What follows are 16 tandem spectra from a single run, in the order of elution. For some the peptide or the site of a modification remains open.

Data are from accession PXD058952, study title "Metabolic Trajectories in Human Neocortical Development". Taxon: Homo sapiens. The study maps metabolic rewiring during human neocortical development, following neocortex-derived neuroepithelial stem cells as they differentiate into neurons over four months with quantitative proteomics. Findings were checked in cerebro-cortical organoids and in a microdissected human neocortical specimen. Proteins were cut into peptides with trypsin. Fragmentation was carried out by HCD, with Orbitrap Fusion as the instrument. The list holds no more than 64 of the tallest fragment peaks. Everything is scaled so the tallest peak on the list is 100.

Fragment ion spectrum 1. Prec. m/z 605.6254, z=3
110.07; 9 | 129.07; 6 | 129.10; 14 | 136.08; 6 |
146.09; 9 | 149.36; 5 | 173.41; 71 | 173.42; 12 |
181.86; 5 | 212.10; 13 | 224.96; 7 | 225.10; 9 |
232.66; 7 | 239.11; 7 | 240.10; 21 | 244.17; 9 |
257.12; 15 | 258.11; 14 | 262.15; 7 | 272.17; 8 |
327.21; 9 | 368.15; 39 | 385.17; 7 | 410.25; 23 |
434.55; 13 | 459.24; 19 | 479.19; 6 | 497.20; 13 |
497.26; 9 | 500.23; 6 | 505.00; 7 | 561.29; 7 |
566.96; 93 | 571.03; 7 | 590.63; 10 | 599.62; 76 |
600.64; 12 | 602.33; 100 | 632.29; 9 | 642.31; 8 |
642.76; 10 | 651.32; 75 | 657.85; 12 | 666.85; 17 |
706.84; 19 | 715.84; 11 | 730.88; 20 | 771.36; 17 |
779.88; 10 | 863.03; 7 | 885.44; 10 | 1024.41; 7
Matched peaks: y2 (272.17), y5^2 (327.21), y7^2 (459.24), y11^2 (651.32), y12^2 (715.84), y13^2 (779.88), b2 (257.12), y7-H3PO4^2 (410.25), y11-H3PO4^2 (602.33), y11-H2O^2 (642.31), y12-H3PO4^2 (666.85), y12-H2O^2 (706.84), y13-H3PO4^2 (730.88), y13-NH3^2 (771.36), b2-H2O (239.11), b2-NH3 (240.10), b3-NH3 (368.15), b4-NH3 (497.20), precursor-H2O^3 (599.62), int. QE (258.11), int. EPTG (385.17)
ID: QQQEPTGEPS(ph)PKRPR (fairly confident)
Molecular formula: C72H120N25O28P
Bond coverage: 6 of 14

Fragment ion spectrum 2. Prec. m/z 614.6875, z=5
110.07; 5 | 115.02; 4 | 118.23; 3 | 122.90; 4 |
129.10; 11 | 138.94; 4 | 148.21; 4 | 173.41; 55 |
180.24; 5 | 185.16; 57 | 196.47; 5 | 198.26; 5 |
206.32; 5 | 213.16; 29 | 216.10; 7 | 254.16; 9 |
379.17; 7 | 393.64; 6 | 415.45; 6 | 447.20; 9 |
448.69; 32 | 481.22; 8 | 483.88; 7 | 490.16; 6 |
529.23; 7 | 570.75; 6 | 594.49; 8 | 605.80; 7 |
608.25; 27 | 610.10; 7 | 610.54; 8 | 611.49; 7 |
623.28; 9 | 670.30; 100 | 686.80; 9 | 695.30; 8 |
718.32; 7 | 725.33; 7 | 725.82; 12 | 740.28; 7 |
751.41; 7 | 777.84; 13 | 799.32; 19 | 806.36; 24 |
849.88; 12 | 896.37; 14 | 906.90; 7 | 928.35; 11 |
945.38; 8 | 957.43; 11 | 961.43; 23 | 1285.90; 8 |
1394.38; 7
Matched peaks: y10 (961.43), y10^2 (481.22), y14^2 (670.30), y14^3 (447.20), y16^2 (777.84), y17^2 (806.36), y18^2 (849.88), y19^2 (906.90), b2 (213.16), y4-NH3^2 (216.10), y15-H2O^2 (725.33), y15-NH3^2 (725.82), a2 (185.16), int. PR (254.16), int. PGSH (379.17), Imm-H (110.07)
ID: LVPRPGSGSSSGSSNSGSQPGSHPGSQSGSGER at M+1 (tentative)

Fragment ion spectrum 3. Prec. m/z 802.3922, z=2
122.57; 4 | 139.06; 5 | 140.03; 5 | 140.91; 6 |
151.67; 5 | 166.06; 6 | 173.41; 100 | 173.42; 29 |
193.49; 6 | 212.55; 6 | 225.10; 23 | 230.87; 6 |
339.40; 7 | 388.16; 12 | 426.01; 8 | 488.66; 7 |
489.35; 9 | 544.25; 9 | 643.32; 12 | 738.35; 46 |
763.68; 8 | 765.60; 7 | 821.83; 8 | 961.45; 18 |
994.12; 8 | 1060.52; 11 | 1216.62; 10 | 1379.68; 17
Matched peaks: y9 (961.45), y10 (1060.52), y11 (1216.62), y12 (1379.68), b2 (225.10), b3 (388.16), b4 (544.25), b5 (643.32)
ID: SHYK(fo)VGENADSQIK (tentative)

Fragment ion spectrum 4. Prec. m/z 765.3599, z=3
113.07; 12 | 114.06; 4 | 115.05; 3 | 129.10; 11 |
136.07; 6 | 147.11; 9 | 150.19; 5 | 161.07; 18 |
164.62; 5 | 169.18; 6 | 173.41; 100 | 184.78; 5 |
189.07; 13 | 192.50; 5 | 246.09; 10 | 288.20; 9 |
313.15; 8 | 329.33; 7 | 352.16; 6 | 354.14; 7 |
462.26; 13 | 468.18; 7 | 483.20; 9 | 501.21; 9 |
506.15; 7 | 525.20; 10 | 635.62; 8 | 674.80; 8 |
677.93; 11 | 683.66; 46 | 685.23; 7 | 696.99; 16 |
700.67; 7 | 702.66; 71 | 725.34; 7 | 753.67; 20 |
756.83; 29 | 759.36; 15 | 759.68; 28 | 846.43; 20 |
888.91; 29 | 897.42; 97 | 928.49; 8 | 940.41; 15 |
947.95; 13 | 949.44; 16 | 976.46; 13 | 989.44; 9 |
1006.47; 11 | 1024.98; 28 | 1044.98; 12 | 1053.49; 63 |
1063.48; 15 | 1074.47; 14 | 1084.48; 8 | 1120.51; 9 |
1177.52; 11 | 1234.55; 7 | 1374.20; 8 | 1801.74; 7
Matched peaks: y1 (147.11), y16^2 (897.42), y17^2 (947.95), y18^2 (976.46), y19^2 (1024.98), y19^3 (683.66), y20^2 (1053.49), y20^3 (702.66), b2 (189.07), b3 (246.09), b6 (501.21), b18^2 (940.41), b21^2 (1074.47), y1-H2O (129.10), y16-NH3^2 (888.91), y20-NH3^2 (1044.98), b6-H2O (483.20), b12-H2O (1084.48), a2 (161.07), precursor-H2O^3 (759.36), precursor-NH3^3 (759.68), int. GPGT (313.15), Imm-Y (136.07)
ID: GMGPGTPAGYGRGR(me)EEYEGPNK (doubtful) or GMGPGTPAGYGR(me)GREEYEGPNK (doubtful) or GMGPGTPAGYGRGRE(me)EYEGPNK (doubtful) or GMGPGTPAGYGRGREE(me)YEGPNK (doubtful)

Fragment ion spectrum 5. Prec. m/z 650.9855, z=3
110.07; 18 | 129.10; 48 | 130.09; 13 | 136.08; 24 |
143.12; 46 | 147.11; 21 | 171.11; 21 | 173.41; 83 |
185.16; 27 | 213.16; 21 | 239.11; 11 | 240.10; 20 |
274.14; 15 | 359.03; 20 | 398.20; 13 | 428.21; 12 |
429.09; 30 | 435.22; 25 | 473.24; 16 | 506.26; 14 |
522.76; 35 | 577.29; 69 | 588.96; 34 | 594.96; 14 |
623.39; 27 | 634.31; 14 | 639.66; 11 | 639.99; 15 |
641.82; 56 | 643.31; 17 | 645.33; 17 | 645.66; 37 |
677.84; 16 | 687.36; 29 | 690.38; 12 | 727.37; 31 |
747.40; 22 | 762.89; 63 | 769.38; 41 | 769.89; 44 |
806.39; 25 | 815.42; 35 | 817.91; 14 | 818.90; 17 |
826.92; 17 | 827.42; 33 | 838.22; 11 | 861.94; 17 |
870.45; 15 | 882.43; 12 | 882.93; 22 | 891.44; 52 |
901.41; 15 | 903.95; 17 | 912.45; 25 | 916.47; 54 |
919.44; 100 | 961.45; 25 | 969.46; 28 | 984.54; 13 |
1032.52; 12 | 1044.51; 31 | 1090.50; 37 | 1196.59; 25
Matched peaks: y1 (147.11), y5 (435.22), y6 (506.26), y7 (577.29), y8 (690.38), y9 (747.40), y11 (919.44), b5 (473.24), y1-H2O (129.10), y1-NH3 (130.09), y3-NH3 (274.14), b7-H2O (643.31), b10-H2O (901.41)
ID: QSSAVSTSGNLN(deam)GGIAAGSSGK (fairly confident)
Molecular formula: C77H131N25O34
Bond coverage: 8 of 21

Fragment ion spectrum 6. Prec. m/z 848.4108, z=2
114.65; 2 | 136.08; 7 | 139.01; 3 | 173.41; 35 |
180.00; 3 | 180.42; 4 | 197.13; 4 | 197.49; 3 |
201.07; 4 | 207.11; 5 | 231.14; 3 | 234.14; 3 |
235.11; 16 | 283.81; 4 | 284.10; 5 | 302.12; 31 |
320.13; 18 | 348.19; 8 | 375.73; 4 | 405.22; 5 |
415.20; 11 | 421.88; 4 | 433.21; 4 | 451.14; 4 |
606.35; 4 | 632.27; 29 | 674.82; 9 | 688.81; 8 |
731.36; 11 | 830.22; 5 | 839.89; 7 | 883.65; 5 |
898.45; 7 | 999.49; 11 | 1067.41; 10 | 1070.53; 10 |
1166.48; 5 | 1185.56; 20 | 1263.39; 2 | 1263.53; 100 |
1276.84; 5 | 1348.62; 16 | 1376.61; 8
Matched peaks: y2 (234.14), y5 (606.35), y7 (898.45), y8 (999.49), y9 (1070.53), y10 (1185.56), y11 (1348.62), y11^2 (674.82), y12^2 (731.36), b2 (235.11), b3 (348.19), a2 (207.11), precursor-NH3^2 (839.89), Imm-Y (136.08)
ID: YALYDATYETK(me)ESK (leaning) or YALYDATYETKE(me)SK (doubtful)

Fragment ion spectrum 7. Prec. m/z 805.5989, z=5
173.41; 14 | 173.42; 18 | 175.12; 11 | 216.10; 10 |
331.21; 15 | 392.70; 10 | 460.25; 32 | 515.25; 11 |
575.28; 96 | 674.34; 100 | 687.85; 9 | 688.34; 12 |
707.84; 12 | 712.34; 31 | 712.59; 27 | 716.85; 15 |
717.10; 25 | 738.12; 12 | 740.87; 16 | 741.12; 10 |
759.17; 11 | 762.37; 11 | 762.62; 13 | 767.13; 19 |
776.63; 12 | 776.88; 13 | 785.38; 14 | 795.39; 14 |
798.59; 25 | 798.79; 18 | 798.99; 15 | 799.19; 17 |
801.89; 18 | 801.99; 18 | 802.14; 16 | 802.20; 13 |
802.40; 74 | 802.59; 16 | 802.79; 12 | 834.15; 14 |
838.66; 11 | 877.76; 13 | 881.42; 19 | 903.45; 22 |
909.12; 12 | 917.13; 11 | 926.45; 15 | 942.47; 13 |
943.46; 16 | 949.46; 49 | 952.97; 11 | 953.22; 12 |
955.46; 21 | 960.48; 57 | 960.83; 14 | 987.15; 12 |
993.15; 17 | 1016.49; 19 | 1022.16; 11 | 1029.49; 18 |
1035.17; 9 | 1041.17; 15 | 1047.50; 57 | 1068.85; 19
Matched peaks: y1 (175.12), y3 (331.21), y4 (460.25), y5 (575.28), y6 (674.34), y7 (802.40), y8 (903.45), y9 (960.48), y10 (1047.50), b3 (216.10), b27^3 (926.45), b28^3 (955.46), b29^3 (993.15), b30^3 (1022.16), b31^3 (1041.17), y7-NH3 (785.38), y7-H2O^2 (392.70), y9-H2O (942.47), y10-H2O (1029.49), y10-H2O^2 (515.25), b11-H3PO4 (881.42), precursor-H2O^5 (801.99), precursor-H2O^5 isotope (802.20)
ID: GGTPAGSARGS(ph)PTRPNPPVRNLHQSGFSLSGTQVDEGVR (leaning) or GGTPAGS(ph)ARGSPTRPNPPVRNLHQSGFSLSGTQVDEGVR (doubtful)

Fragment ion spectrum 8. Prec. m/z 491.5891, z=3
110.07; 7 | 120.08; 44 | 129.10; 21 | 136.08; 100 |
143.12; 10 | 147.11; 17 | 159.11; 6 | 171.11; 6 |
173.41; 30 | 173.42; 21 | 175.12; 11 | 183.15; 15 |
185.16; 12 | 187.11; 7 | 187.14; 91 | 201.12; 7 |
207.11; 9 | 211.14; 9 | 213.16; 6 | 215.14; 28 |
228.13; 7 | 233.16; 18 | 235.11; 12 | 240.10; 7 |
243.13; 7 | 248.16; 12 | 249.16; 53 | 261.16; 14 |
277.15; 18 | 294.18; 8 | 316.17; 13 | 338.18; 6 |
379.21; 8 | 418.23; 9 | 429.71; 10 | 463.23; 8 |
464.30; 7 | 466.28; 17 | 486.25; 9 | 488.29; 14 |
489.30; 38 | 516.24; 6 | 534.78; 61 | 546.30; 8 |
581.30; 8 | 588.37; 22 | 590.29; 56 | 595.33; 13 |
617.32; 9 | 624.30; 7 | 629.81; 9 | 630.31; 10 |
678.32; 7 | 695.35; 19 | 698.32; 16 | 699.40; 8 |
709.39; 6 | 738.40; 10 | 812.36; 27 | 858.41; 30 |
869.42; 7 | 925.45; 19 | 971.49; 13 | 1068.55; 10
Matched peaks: y1 (147.11), y6 (698.32), y7 (812.36), y8 (925.45), y8^2 (463.23), y11^2 (629.81), b2 (215.14), y1-H2O (129.10), a2 (187.14), Imm-H (110.07), Imm-F (120.08), y11^2 isotope (630.31)
ID: TLFSVINN(deam)GHNQK (leaning) or TLFSVINNGHN(deam)QK (doubtful)

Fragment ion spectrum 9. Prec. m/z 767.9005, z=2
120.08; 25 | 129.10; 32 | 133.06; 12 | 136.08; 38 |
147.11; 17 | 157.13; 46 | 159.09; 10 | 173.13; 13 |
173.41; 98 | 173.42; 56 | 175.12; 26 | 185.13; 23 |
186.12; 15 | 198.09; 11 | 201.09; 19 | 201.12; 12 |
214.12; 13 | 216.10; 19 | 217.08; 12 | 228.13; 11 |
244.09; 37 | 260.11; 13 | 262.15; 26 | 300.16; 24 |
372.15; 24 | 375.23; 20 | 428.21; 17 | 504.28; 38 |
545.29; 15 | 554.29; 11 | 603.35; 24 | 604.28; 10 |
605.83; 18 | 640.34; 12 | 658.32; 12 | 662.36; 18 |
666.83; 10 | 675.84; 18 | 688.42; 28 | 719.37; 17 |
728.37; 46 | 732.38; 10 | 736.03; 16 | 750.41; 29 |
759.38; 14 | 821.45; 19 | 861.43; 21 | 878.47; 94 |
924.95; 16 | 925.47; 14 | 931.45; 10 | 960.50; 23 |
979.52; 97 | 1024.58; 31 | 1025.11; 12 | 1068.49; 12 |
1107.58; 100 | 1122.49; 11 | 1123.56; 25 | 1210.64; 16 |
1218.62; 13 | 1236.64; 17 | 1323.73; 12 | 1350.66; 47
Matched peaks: y1 (175.12), y2 (262.15), y3 (375.23), y4 (504.28), y5 (603.35), y6 (750.41), y7 (821.45), y8 (878.47), y9 (979.52), y10 (1107.58), y10^2 (554.29), y12 (1350.66), y12^2 (675.84), y13^2 (732.38), b2 (185.13), b3 (300.16), b4 (428.21), y10-H2O^2 (545.29), y11-NH3 (1218.62), y12-H2O^2 (666.83), a2 (157.13), precursor-NH3^2 (759.38), int. IS-CO (173.13), int. IS (201.12), int. N(deam)Q-CO (216.10), int. N(deam)Q (244.09), int. N(deam)QQ (372.15), Imm-F (120.08)
ID: AIN(deam)QQTGAFVEISR (confident)
Molecular formula: C66H107N19O23
Bond coverage: 13 of 13

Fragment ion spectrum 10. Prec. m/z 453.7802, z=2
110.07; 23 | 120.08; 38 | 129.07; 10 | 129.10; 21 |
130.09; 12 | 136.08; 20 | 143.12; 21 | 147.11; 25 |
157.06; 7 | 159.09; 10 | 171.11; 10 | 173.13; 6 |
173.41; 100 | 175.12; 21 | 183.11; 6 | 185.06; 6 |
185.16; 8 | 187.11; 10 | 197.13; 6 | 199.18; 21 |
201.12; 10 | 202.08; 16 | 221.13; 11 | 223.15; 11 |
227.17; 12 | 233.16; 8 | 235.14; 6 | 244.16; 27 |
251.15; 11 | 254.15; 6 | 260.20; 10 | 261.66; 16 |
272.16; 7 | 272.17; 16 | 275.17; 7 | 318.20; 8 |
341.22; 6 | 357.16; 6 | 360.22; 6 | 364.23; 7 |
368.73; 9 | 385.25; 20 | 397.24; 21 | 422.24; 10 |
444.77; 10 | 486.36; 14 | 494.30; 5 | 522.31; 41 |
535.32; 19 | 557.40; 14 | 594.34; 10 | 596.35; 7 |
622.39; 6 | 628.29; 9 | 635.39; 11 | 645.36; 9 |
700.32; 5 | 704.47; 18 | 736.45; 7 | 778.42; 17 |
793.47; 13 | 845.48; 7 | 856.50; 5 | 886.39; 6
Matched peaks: y1 (175.12), y2 (272.17), y3 (385.25), y6 (736.45), y6^2 (368.73), y7 (793.47), y7^2 (397.24), b2 (171.11), b3 (272.16), b5 (522.31), b5^2 (261.66), b6 (635.39), b6^2 (318.20), b3-H2O (254.15), a2 (143.12), a3 (244.16), a5 (494.30), precursor-H2O^2 (444.77), int. LHL (364.23), Imm-H (110.07)
ID: LGTLHLPR (confident)
Molecular formula: C41H71N13O10
Bond coverage: 6 of 7
Peptide ends: one end was not made by the enzyme

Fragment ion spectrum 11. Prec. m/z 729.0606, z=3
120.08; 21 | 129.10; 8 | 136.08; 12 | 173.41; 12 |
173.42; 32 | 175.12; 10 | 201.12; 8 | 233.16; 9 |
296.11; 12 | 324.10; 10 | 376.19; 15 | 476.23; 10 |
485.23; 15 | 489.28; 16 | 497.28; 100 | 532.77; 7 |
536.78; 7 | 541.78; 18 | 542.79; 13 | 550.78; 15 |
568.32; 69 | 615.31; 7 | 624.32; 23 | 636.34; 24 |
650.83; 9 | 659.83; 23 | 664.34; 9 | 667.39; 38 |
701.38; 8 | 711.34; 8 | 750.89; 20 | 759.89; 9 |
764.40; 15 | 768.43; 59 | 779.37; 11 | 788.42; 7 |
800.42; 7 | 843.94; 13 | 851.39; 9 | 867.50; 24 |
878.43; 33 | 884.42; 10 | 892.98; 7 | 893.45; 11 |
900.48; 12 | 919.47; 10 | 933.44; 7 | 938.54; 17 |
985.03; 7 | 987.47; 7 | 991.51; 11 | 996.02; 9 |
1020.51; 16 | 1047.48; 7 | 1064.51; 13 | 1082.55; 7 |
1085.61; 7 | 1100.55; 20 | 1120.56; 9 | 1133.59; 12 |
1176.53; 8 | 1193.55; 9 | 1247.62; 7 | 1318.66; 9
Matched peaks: y1 (175.12), y5 (497.28), y6 (568.32), y7 (667.39), y8 (768.43), y9 (867.50), y10 (938.54), y11 (1085.61), b11 (987.47), b12 (1100.55), b12^2 (550.78), b13 (1247.62), b13^2 (624.32), b14 (1318.66), b14^2 (659.83), b16^2 (759.89), b11-H2O^2 (485.23), b12-H2O (1082.55), b12-H2O^2 (541.78), b13-H2O^2 (615.31), b14-H2O^2 (650.83), b16-H2O^2 (750.89), b17-H2O^2 (800.42), int. SL (201.12), Imm-F (120.08)
ID: EAAGK(me)SSGPTSLFAVTVAPPGAR (doubtful) or E(me)AAGKSSGPTSLFAVTVAPPGAR (doubtful)

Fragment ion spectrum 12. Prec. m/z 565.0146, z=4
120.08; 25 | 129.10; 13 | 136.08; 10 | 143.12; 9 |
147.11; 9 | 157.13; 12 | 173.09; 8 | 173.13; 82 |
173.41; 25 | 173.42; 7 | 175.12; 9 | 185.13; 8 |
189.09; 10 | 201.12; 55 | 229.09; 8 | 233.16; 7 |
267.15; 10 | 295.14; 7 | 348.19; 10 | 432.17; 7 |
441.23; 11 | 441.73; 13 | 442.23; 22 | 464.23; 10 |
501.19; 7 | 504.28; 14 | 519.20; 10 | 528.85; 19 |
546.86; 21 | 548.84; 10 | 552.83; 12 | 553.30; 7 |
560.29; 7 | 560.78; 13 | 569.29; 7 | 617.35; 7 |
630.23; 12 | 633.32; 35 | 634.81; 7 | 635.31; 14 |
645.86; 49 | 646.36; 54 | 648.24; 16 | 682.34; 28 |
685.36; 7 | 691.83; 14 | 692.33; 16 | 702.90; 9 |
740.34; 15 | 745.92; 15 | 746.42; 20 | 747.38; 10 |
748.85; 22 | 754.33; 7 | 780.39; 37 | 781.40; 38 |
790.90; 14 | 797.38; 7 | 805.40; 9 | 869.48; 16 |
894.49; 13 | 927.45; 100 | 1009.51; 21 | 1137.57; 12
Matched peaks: y1 (147.11), y4 (553.30), y5 (682.34), y7 (894.49), y8 (1009.51), y9 (1137.57), y9^2 (569.29), y10^2 (634.81), y11^2 (691.83), y12^2 (748.85), y13^2 (805.40), b2 (189.09), b4 (432.17), b5 (519.20), b6 (648.24), y1-H2O (129.10), y9-H2O^2 (560.29), y9-NH3^2 (560.78), y12-NH3^2 (740.34), b5-H2O (501.19), b6-H2O (630.23), Imm-Y (136.08), y11^2 isotope (692.33)
ID: TSQN(deam)SELNNMQDLVEDYKK (fairly confident) or TSQ(deam)NSELNNMQDLVEDYKK (doubtful)
Molecular formula: C93H149N25O38S
Bond coverage: 13 of 18

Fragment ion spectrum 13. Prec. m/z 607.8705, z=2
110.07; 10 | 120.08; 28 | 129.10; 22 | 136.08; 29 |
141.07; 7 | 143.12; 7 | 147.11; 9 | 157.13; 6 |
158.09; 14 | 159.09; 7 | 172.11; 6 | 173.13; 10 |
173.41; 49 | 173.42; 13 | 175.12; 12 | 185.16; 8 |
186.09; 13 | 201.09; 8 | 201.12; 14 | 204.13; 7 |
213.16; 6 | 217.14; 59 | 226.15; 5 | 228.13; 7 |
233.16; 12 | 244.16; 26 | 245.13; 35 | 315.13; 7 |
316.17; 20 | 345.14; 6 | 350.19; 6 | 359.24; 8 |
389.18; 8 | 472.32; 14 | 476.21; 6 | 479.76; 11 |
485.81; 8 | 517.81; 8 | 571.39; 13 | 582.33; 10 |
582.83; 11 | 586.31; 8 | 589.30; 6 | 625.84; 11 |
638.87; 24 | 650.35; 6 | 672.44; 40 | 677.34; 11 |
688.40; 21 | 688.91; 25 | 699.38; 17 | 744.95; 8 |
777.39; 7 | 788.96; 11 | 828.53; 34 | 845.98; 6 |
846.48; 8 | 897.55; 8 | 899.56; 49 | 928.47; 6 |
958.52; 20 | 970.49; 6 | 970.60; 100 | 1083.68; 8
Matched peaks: y1 (175.12), y3 (359.24), y4 (472.32), y5 (571.39), y6 (672.44), y7 (828.53), y8 (899.56), y9 (970.60), y9^2 (485.81), y10 (1083.68), b2 (245.13), b3 (316.17), y1-NH3 (158.09), a2 (217.14), int. TV-CO (173.13), int. VL-CO (185.16), int. TV (201.12), int. VL (213.16), int. AK(fo) (228.13)
ID: MLAAK(fo)TVLAIR (fairly confident)
Molecular formula: C54H99N15O14S
Bond coverage: 9 of 10

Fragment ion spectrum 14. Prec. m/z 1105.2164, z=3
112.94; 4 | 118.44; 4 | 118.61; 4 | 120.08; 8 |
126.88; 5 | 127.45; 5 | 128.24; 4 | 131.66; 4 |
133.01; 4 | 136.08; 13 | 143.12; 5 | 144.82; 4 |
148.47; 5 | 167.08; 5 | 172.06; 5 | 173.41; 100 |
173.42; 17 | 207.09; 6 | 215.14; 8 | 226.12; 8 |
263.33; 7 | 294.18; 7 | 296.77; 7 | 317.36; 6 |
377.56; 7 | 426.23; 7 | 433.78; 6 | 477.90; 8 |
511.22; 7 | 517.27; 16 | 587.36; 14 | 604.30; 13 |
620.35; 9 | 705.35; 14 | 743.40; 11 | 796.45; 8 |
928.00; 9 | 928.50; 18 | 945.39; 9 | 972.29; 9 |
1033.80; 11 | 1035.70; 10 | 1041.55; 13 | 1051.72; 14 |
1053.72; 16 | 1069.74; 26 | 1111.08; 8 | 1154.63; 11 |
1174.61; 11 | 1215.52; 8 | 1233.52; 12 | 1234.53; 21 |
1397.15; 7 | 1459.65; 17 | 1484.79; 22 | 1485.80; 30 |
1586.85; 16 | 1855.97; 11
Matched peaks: y5 (517.27), y6 (604.30), y7 (705.35), y11 (1174.61), y14 (1485.80), y14^2 (743.40), y15 (1586.85), y18 (1855.97), y18^2 (928.50), b16 (1233.52), y10-H2O (1041.55), y22-H2O^2 (1111.08), b16-H2O (1215.52), Imm-F (120.08)
ID: FGAMGGGGPSAAGGGTPQPTATPTLN(deam)QLLTSPSSAR (tentative) or FGAMGGGGPSAAGGGTPQPTATPTLNQ(deam)LLTSPSSAR (doubtful)

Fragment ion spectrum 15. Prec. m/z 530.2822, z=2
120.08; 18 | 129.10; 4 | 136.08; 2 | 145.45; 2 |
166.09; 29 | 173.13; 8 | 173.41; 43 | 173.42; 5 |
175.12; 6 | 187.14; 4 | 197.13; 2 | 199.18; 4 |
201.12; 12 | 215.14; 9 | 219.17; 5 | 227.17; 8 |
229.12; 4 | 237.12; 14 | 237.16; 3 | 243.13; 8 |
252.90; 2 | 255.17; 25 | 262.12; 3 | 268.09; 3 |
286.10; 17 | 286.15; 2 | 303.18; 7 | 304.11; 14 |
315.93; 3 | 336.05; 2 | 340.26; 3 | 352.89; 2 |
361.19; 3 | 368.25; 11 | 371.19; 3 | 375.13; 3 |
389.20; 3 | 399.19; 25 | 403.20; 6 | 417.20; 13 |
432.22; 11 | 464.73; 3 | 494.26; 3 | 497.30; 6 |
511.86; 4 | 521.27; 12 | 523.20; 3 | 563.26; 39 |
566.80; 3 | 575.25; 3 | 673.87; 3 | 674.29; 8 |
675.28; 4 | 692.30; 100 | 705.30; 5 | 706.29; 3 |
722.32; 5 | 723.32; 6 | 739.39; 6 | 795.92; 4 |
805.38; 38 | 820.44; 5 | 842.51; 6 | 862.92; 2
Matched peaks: y1 (175.12), y2 (303.18), y3 (432.22), y4 (563.26), y5 (692.30), y6 (805.38), y6^2 (403.20), b2 (255.17), b3 (368.25), b4 (497.30), y2-NH3 (286.15), y5-H2O (674.29), y5-NH3 (675.28), b2-H2O (237.16), a2 (227.17), a3 (340.26), precursor-H2O^2 (521.27), int. IE-CO (215.14), int. IE (243.13)
ID: (fo)-LLIEMEQR (fairly confident)
Molecular formula: C45H78N12O15S
Bond coverage: 6 of 7

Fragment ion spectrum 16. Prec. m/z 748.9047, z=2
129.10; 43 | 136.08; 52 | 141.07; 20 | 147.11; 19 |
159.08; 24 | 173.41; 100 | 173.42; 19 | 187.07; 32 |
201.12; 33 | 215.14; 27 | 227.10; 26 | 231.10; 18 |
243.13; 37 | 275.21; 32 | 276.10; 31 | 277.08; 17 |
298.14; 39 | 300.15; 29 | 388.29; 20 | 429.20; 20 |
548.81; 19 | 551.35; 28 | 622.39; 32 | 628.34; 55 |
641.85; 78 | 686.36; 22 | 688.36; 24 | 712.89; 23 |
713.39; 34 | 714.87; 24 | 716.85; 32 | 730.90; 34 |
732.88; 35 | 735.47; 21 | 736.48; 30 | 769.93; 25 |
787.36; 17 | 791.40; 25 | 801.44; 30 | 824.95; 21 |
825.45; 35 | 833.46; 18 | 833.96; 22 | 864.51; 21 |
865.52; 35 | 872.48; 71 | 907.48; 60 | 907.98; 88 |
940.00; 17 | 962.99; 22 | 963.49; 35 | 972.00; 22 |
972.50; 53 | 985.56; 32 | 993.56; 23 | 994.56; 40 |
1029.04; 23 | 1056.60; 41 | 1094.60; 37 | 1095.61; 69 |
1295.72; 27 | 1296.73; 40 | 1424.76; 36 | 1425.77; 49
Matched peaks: y1 (147.11), y6 (688.36), y7 (801.44), y8 (872.48), y9 (985.56), y10 (1056.60), y12^2 (641.85), y1-H2O (129.10)
ID: VDPEALAIEQNLGK (fairly confident)
Molecular formula: C65H109N17O23
Bond coverage: 7 of 13
Peptide ends: one end was not made by the enzyme